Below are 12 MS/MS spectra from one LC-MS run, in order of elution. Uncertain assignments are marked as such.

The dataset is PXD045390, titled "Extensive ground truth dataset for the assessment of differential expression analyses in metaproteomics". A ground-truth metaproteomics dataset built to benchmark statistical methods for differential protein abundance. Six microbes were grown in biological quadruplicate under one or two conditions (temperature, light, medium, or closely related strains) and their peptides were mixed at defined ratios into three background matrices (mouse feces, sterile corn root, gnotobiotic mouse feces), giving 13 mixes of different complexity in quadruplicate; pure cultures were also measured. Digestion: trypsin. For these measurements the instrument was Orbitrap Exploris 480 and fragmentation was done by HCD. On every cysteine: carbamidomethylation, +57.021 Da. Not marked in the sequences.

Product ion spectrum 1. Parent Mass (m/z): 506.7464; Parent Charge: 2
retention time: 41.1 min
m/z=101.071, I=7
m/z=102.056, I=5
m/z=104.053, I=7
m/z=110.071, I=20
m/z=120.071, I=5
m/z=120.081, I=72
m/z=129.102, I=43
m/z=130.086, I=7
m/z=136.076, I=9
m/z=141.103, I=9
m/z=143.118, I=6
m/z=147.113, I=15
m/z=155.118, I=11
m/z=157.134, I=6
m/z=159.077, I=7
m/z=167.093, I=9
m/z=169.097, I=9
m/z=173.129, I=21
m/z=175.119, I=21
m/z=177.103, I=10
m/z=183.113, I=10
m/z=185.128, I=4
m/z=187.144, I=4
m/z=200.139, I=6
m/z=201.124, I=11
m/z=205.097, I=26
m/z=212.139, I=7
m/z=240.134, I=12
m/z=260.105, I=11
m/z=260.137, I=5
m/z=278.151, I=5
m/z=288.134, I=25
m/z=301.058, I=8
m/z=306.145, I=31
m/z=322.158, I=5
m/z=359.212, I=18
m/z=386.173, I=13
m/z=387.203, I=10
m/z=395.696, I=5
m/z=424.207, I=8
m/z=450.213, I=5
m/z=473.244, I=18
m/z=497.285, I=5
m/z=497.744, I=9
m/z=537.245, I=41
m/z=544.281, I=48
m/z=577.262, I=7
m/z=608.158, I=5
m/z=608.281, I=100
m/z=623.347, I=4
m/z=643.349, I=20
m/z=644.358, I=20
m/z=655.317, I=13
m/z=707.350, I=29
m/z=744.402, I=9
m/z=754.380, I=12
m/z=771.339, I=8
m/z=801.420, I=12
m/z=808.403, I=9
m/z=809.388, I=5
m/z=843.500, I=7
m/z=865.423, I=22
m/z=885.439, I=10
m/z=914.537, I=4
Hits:
1. FGTVASQM(ox)R (99%)
Backbone bonds with an ion: 8 of 8
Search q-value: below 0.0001
Order not fixed by the main ion series: none
Assignments:
  175.119 y1
  322.158 y2
  450.213 y3
  537.245 y4
  608.281 y5
  707.350 y6
  808.403 y7
  865.423 y8
  205.097 b2
  306.145 b3
  473.244 y4-CH4SO
  544.281 y5-CH4SO
  643.349 y6-CH4SO
  744.402 y7-CH4SO
  395.696 y7-H2O++
  801.420 y8-CH4SO
  424.207 y8-H2O++
  288.134 b3-H2O
  387.203 b4-H2O
  177.103 a2
  278.151 a3
  497.744 p-H2O++
  159.077 int. GT
  173.129 int. TV-CO
  183.113 int. TV-H2O
  201.124 int. TV
  101.071 imm. Q
  104.053 imm. M
  120.081 imm. F

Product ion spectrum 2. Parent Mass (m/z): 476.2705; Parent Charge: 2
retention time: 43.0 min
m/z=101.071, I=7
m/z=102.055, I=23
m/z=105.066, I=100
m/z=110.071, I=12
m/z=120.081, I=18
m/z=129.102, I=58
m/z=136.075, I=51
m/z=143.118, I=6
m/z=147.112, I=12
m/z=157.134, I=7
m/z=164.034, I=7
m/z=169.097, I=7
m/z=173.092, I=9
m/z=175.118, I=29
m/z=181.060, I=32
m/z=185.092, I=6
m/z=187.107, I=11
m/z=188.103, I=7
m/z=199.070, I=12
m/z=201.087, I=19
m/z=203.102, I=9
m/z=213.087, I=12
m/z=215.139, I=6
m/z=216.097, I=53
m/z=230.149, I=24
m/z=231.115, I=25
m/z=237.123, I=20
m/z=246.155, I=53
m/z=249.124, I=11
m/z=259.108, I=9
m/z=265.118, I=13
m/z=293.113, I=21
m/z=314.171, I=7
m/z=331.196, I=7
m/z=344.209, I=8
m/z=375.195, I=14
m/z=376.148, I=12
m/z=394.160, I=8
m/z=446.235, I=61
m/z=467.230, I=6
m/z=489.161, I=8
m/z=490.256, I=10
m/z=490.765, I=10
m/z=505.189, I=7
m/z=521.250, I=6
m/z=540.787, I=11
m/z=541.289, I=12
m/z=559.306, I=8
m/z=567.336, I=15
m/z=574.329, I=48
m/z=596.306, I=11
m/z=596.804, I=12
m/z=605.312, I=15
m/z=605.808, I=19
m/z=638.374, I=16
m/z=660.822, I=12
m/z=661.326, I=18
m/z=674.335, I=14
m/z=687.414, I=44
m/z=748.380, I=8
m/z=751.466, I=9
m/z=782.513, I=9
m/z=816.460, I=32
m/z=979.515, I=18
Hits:
1. AELAALHAR (55%)
2. AEIAHLAAR (35%)
Assignments (best match):
  175.118 y1
  246.155 y2
  567.336 y5
  638.374 y6
  201.087 b2
  314.171 b3
  173.092 a2
  102.055 imm. E
  110.071 imm. H
Likely co-fragmented peptide: SQETYELKAEAR [z=3] - b2 216.097, y3 375.195, y4 446.235, y5 574.329, y6 687.414, y7 816.460, y8 979.515

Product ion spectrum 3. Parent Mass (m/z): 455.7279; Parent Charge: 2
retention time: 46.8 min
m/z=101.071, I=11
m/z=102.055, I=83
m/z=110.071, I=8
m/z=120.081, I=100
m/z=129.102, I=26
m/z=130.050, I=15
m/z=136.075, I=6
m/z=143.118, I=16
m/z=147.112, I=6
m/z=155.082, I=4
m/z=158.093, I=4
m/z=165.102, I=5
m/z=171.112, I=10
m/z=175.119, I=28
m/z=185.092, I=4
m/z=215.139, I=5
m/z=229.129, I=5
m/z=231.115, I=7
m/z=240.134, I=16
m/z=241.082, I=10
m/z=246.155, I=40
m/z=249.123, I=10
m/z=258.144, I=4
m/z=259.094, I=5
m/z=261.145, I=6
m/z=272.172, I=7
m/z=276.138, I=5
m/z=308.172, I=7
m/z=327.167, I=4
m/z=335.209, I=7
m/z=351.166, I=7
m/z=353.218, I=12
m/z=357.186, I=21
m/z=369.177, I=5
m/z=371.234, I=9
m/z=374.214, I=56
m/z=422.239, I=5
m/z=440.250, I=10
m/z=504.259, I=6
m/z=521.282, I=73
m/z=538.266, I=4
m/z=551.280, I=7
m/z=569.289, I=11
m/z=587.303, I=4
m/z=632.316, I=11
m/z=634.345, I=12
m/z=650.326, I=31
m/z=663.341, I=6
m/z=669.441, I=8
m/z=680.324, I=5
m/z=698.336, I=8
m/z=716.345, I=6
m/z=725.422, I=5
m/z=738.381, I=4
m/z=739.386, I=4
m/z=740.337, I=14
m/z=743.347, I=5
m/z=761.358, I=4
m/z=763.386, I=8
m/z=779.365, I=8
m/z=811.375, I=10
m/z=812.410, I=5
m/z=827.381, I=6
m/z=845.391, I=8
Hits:
1. VAAMEYAR (98%)
Backbone bonds with an ion: 5 of 7
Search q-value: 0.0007
Order not fixed by the main ion series: A3-M4, E5-Y6
Assignments:
  175.119 y1
  246.155 y2
  538.266 y4
  740.337 y6
  811.375 y7
  171.112 b2
  158.093 y1-NH3
  229.129 y2-NH3
  143.118 a2
  102.055 imm. E
  136.075 imm. Y
Likely co-fragmented peptide: EKLSEEEFQAR [z=3] - b2 258.144, y3 374.214, y4 521.282, b5 587.303, y5 650.326, b6 716.345, y6 779.365, b7 845.391

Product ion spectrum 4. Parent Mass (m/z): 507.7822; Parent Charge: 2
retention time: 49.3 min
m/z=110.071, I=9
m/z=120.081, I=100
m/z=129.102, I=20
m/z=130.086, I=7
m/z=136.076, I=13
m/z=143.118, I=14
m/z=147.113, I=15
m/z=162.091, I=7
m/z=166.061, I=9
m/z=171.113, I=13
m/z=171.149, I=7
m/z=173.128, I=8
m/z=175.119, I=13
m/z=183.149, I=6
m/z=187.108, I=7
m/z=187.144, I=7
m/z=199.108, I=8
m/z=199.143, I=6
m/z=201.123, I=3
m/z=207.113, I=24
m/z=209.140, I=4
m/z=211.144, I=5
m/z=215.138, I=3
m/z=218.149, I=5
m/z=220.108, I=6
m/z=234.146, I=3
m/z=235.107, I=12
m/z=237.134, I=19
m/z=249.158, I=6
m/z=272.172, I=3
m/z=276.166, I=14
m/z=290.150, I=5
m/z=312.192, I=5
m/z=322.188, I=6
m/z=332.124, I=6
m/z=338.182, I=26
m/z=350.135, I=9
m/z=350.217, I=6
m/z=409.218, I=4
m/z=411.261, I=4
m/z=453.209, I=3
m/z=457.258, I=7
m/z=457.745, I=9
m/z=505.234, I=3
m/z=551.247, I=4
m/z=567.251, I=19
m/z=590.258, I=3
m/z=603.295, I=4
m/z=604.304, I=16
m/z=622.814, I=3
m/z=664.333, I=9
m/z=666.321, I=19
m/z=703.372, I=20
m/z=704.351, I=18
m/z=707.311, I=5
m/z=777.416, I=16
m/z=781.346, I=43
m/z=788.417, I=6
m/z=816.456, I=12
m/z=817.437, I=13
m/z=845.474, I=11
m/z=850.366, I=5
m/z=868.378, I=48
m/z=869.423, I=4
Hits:
1. TPIVVNDTR (99%)
Backbone bonds with an ion: 7 of 8
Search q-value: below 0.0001
Order not fixed by the main ion series: N6-D7
Assignments:
  175.119 y1
  276.166 y2
  505.234 y4
  604.304 y5
  703.372 y6
  816.456 y7
  457.258 y8++
  199.108 b2
  312.192 b3
  411.261 b4
  171.113 a2
Likely co-fragmented peptide: FSDVNDYR [z=2] - b2 235.107, y2 338.182, b3 350.135, y3 453.209, y4 567.251, y5 666.321, y6 781.346, y7 868.378

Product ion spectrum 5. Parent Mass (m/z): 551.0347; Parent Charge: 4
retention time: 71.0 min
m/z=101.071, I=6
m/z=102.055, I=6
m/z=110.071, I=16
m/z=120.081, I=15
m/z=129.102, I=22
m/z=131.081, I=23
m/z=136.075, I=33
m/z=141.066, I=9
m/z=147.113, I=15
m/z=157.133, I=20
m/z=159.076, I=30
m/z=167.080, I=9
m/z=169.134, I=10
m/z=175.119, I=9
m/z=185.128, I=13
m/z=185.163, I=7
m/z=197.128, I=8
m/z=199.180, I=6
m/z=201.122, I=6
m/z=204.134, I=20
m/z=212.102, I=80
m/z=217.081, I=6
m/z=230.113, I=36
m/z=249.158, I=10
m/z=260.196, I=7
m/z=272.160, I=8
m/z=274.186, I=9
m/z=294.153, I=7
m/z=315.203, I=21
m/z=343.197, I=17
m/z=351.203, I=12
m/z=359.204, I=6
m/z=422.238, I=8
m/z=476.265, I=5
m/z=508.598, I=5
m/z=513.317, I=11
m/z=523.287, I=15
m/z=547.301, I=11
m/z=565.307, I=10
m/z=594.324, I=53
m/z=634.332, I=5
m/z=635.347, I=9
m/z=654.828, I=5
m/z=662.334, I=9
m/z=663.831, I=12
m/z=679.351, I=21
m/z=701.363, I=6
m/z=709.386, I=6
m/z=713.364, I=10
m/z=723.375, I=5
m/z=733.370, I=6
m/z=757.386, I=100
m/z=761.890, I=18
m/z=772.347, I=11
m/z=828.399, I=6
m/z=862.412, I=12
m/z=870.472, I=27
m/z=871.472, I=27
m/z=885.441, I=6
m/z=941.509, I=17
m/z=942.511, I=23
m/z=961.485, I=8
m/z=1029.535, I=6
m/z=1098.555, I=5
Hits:
1. VGHISANPVEVHVEADASELK (99%)
Backbone bonds with an ion: 13 of 20
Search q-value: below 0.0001
Order not fixed by the main ion series: V1-H3, I4-A6, E10-H12, S18-E19
Assignments:
  147.113 y1
  260.196 y2
  476.265 y4
  547.301 y5
  662.334 y6
  733.370 y7
  862.412 y8
  961.485 y9
  663.831 y12++
  713.364 y13++
  761.890 y14++
  294.153 b3
  565.307 b6
  679.351 b7
  654.828 y12-H2O++
  129.102 a2
  272.160 int. ISA
  102.055 imm. E
  110.071 imm. H
Likely co-fragmented peptide: ASALYATAFGK [z=2] - b2 159.076, y2 204.134, b3 230.113, b4 343.197, y3 351.203, y4 422.238, y5 523.287, y6 594.324, y7 757.386, y8 870.472, y9 941.509

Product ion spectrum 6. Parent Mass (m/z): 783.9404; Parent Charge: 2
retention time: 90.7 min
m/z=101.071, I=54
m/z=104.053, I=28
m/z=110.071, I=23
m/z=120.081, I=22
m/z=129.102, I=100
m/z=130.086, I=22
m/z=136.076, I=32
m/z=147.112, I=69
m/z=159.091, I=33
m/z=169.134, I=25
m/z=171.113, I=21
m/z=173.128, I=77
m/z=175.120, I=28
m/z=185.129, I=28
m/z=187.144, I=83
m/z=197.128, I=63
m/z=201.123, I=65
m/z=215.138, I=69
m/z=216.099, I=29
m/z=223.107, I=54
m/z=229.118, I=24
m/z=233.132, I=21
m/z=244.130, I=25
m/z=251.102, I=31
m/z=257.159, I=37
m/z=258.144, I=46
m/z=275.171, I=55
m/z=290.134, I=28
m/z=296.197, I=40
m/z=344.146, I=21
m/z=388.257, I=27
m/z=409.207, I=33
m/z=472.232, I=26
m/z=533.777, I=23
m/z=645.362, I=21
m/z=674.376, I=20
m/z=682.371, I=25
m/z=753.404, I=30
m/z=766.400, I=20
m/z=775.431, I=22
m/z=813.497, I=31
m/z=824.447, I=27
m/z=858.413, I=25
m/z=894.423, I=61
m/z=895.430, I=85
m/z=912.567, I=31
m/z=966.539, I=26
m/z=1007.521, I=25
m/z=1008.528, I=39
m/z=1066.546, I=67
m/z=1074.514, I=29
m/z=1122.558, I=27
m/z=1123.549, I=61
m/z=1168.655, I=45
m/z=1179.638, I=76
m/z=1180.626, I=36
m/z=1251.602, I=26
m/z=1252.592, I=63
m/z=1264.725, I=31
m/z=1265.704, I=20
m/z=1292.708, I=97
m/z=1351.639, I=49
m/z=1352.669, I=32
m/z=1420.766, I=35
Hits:
1. (pyro)-QFGRPLAANQLIQK (99%)
Backbone bonds with an ion: 8 of 13
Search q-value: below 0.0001
Order not fixed by the main ion series: Q1-R4, P5-L6, N9-Q10
Assignments:
  147.112 y1
  275.171 y2
  388.257 y3
  472.232 b4
  682.371 b6
  753.404 b7
  824.447 b8
  1066.546 b10
  533.777 b10++
  1179.638 b11
  1292.708 b12
  1420.766 b13
  129.102 y1-H2O
  130.086 y1-NH3
  257.159 y2-H2O
  258.144 y2-NH3
  1264.725 a12
  775.431 p-NH3++
  101.071 imm. Q
  120.081 imm. F

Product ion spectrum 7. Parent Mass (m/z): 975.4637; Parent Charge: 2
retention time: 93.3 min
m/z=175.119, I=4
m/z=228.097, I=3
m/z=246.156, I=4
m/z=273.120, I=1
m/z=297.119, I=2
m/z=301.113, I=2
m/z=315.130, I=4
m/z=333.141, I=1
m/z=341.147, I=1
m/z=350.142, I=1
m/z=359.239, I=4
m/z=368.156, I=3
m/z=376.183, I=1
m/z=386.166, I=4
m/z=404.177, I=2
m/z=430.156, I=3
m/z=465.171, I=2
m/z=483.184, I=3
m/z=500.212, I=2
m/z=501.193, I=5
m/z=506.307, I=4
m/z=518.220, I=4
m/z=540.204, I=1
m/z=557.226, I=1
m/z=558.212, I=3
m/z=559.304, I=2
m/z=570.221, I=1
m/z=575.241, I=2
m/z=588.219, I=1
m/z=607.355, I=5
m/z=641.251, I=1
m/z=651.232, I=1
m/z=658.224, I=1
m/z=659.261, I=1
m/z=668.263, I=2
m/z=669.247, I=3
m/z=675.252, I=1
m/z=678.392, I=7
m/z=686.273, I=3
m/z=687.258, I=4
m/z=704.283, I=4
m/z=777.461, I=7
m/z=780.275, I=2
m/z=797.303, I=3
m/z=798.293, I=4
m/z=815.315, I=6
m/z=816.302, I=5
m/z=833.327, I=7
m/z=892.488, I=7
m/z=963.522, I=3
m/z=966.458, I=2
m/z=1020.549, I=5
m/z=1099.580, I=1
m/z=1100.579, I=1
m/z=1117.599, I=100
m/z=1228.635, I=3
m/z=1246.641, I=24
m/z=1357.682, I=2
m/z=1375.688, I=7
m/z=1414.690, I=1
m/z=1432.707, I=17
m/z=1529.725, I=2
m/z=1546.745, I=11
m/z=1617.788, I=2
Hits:
1. ASSSANGEEPGADVATFLAR (99%)
Backbone bonds with an ion: 16 of 19
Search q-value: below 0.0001
Order not fixed by the main ion series: A1-S4
Assignments:
  175.119 y1
  246.156 y2
  359.239 y3
  506.307 y4
  607.355 y5
  678.392 y6
  777.461 y7
  892.488 y8
  963.522 y9
  1020.549 y10
  1117.599 y11
  559.304 y11++
  1246.641 y12
  1375.688 y13
  1432.707 y14
  1546.745 y15
  1617.788 y16
  333.141 b4
  404.177 b5
  518.220 b6
  575.241 b7
  704.283 b8
  833.327 b9
  1099.580 y11-H2O
  1100.579 y11-NH3
  1228.635 y12-H2O
  1357.682 y13-H2O
  1414.690 y14-H2O
  1529.725 y15-NH3
  228.097 b3-H2O
  315.130 b4-H2O
  386.166 b5-H2O
  500.212 b6-H2O
  501.193 b6-NH3
  557.226 b7-H2O
  558.212 b7-NH3
  686.273 b8-H2O
  687.258 b8-NH3
  815.315 b9-H2O
  816.302 b9-NH3
  376.183 a5
  966.458 p-H2O++
  273.120 int. SAN
  301.113 int. NGE
  341.147 int. PGAD
  430.156 int. NGEE

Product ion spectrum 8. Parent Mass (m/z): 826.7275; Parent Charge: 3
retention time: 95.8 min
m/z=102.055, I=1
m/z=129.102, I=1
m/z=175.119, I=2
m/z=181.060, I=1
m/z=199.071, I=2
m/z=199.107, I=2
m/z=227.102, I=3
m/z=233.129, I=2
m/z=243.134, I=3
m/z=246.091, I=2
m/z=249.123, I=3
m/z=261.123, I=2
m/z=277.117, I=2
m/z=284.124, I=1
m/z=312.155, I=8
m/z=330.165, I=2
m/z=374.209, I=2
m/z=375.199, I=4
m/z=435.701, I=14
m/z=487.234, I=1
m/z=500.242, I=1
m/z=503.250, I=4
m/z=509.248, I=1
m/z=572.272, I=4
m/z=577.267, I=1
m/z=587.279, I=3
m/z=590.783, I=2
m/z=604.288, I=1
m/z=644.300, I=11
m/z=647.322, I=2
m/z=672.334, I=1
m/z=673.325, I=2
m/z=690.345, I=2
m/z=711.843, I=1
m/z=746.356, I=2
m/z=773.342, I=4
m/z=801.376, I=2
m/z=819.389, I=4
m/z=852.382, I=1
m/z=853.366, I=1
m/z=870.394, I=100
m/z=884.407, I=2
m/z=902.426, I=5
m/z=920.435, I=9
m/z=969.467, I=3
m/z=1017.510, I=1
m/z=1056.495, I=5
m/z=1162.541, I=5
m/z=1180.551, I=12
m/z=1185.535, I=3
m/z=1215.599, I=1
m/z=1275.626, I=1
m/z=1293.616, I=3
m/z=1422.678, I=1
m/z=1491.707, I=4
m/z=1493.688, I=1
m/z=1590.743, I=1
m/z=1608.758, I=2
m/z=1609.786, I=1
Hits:
1. EFGDKIETPYLESVPEGPDAER (99%)
Backbone bonds with an ion: 16 of 21
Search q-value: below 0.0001
Order not fixed by the main ion series: E1-F2, G3-K5, P18-D19, A20-E21
Assignments:
  175.119 y1
  375.199 y3
  587.279 y5
  644.300 y6
  773.342 y7
  870.394 y8
  435.701 y8++
  969.467 y9
  1056.495 y10
  1185.535 y11
  277.117 b2
  577.267 b5
  690.345 b6
  819.389 b7
  920.435 b8
  509.248 b9++
  1180.551 b10
  590.783 b10++
  647.322 b11++
  1422.678 b12
  711.843 b12++
  852.382 y8-H2O
  853.366 y8-NH3
  672.334 b6-H2O
  673.325 b6-NH3
  801.376 b7-H2O
  902.426 b8-H2O
  500.242 b9-H2O++
  1162.541 b10-H2O
  1275.626 b11-H2O
  1491.707 b13-H2O
  746.356 b13-H2O++
  102.055 a1
  249.123 a2
  199.107 int. TP
  227.102 int. PE
  233.129 int. PY-CO
  243.134 int. IE
  261.123 int. PY
  284.124 int. PEG
  312.155 int. LES-H2O
  330.165 int. LES
  374.209 int. PYL
  503.250 int. PYLE

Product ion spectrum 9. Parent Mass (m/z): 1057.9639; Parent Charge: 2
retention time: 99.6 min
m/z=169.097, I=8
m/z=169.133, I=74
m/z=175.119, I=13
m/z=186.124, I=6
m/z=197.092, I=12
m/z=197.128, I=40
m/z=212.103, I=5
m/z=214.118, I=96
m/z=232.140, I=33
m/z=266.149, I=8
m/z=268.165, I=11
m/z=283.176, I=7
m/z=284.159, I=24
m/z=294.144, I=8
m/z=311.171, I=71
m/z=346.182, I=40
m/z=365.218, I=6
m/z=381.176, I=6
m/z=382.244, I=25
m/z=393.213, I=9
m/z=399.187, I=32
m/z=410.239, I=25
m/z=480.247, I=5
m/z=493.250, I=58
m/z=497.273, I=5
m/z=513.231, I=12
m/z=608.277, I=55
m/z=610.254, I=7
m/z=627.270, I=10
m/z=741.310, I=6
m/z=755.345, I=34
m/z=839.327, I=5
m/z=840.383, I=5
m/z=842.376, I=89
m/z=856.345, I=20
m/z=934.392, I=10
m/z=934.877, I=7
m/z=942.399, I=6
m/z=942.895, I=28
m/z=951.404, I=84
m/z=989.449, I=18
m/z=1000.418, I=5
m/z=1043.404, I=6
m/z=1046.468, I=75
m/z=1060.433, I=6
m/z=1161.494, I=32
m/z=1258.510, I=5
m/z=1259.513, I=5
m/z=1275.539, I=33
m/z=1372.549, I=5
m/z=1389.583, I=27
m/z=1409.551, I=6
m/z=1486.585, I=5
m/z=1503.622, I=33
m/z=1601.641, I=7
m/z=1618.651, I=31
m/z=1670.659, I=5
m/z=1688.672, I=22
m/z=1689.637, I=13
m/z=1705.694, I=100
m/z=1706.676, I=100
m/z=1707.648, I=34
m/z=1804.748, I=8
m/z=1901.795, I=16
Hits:
1. VNPVSDNNNDGFSFDFNGR (99%)
Backbone bonds with an ion: 17 of 18
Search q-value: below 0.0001
Order not fixed by the main ion series: V1-N2
Assignments:
  175.119 y1
  232.140 y2
  346.182 y3
  493.250 y4
  608.277 y5
  755.345 y6
  842.376 y7
  989.449 y8
  1046.468 y9
  1161.494 y10
  1275.539 y11
  1389.583 y12
  1503.622 y13
  1618.651 y14
  1705.694 y15
  1804.748 y16
  1901.795 y17
  951.404 y17++
  214.118 b2
  311.171 b3
  410.239 b4
  497.273 b5
  840.383 b8
  1258.510 y11-NH3
  1372.549 y12-NH3
  1486.585 y13-NH3
  942.399 y17-H2O++
  942.895 y17-NH3++
  197.092 b2-NH3
  294.144 b3-NH3
  393.213 b4-NH3
  480.247 b5-NH3
  186.124 a2
  283.176 a3
  382.244 a4
  169.133 int. PV-CO
  197.128 int. PV
  212.103 int. NP
  266.149 int. PVS-H2O
  284.159 int. PVS
  399.187 int. PVSD
  513.231 int. PVSDN
  627.270 int. PVSDNN
  1259.513 y11-NH3 isotope

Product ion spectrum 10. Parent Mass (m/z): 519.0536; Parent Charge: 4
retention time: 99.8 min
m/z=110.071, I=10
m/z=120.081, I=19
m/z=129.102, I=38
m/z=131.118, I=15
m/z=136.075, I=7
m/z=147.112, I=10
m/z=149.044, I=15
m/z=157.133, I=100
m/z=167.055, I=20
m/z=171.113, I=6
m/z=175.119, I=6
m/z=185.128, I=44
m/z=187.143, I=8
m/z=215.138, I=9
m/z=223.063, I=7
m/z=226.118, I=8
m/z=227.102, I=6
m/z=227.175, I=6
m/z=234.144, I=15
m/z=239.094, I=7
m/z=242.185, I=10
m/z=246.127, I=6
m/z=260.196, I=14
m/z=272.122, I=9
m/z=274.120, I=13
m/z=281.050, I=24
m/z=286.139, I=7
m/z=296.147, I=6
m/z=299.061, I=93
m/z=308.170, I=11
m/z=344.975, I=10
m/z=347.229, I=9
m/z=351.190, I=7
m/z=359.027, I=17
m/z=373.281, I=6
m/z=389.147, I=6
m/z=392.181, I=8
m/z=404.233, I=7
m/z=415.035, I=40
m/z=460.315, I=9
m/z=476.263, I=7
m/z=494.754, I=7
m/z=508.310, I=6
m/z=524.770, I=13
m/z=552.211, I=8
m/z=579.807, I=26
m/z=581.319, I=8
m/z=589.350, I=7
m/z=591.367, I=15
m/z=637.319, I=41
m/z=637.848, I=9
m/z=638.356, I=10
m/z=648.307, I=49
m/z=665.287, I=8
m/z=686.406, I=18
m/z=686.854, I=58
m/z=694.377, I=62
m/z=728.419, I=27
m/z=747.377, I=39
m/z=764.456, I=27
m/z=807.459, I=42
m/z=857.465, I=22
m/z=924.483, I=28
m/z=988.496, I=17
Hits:
1. LTLKNPDEHIILPEIISK (90%)
Backbone bonds with an ion: 10 of 17
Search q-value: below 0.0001
From protein: General L-amino acid-binding periplasmic protein AapJ (aapJ, Q52812)
Protein positions: 206-223
Order not fixed by the main ion series: L1-T2, L3-H9
Assignments:
  147.112 y1
  234.144 y2
  347.229 y3
  460.315 y4
  589.350 y5
  686.406 y6
  215.138 b2
  524.770 b9++
  581.319 b10++
  637.848 b11++
  807.459 b14++
  129.102 y1-H2O
  187.143 a2
  110.071 imm. H
  638.356 b11++ isotope
Likely co-fragmented peptide: HGLPADGVLGEFTLK [z=3] - y2 260.196, b3 308.170, b5 476.263, y4 508.310, b7 648.307, y6 694.377, b8 747.377

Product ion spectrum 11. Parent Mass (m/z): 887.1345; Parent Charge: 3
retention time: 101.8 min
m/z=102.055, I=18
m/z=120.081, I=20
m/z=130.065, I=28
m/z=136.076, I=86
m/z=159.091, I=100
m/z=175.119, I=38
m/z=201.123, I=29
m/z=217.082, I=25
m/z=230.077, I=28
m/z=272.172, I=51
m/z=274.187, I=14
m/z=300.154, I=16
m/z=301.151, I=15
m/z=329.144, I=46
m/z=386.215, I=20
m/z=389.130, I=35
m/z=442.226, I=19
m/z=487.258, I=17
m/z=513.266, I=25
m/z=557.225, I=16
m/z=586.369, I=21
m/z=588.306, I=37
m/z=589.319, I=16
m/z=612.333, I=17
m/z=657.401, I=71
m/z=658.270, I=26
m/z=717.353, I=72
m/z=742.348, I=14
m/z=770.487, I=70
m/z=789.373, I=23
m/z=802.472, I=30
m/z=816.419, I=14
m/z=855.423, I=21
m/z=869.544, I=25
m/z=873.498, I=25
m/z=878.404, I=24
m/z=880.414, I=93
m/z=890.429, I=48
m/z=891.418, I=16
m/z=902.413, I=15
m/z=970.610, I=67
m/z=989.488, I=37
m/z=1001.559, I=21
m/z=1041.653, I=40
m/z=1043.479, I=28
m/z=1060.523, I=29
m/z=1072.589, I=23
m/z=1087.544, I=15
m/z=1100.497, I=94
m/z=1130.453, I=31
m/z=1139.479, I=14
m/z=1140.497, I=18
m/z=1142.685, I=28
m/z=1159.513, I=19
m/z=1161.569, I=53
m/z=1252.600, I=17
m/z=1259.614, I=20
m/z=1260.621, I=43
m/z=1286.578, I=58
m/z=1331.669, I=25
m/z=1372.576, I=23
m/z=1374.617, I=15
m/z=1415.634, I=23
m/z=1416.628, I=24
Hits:
1. TAGEEAGKTLEATVQTAQAGSVEIGLK (30%)
2. TAGEEAGKTLEATVQTAQAGSVELGLK (30%)
3. another sequence or form (40%)
Assignments (best match):
  802.472 y8
  873.498 y9
  1001.559 y10
  1072.589 y11
  1087.544 b11
  1259.614 b13
  102.055 imm. E
Likely co-fragmented peptide: DTGDPATTEGGQIEWGYYETTNPR [z=3] - y1 175.119, b2 217.082, y2 272.172, y3 386.215, b4 389.130, y4 487.258, y5 588.306, b7 658.270, y6 717.353, y7 880.414, y8 1043.479, y9 1100.497, b12 1130.453, y10 1286.578, b14 1372.576

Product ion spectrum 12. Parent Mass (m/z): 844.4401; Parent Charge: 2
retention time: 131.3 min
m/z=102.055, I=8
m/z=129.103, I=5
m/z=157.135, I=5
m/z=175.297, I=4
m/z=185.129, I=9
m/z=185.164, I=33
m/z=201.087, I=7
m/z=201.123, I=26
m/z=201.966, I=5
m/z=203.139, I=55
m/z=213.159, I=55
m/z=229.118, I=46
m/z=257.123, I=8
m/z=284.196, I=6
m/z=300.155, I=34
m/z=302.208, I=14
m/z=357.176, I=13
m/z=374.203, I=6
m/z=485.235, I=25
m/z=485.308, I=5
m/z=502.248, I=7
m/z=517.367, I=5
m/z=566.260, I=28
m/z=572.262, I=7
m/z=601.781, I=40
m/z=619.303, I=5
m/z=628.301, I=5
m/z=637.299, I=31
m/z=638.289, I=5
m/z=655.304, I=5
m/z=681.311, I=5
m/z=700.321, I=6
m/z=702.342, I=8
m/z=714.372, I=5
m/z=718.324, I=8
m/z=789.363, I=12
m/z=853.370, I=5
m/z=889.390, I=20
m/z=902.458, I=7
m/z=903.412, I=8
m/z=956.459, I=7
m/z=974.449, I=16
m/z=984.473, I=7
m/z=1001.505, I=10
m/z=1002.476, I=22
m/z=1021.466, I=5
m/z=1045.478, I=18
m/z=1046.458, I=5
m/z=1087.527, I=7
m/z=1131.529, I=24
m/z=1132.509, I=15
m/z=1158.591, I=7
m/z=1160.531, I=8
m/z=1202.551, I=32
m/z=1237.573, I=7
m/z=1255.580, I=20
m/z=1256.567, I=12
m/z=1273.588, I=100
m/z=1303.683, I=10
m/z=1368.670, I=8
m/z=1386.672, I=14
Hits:
1. DLAGQSTSEIEAAIVLA (99%)
Backbone bonds with an ion: 11 of 16
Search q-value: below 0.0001
Order not fixed by the main ion series: D1-L2, T7-E9, E11-A12, L16-A17
Assignments:
  203.139 y2
  302.208 y3
  229.118 b2
  300.155 b3
  357.176 b4
  485.235 b5
  572.262 b6
  889.390 b9
  1002.476 b10
  1202.551 b12
  1273.588 b13
  1386.672 b14
  185.129 y2-H2O
  284.196 y3-H2O
  655.304 b7-H2O
  1255.580 b13-H2O
  1256.567 b13-NH3
  1368.670 b14-H2O
  201.123 a2
  185.164 int. IV-CO
  201.087 int. EA
  213.159 int. IV
  257.123 int. AGQ
  102.055 imm. E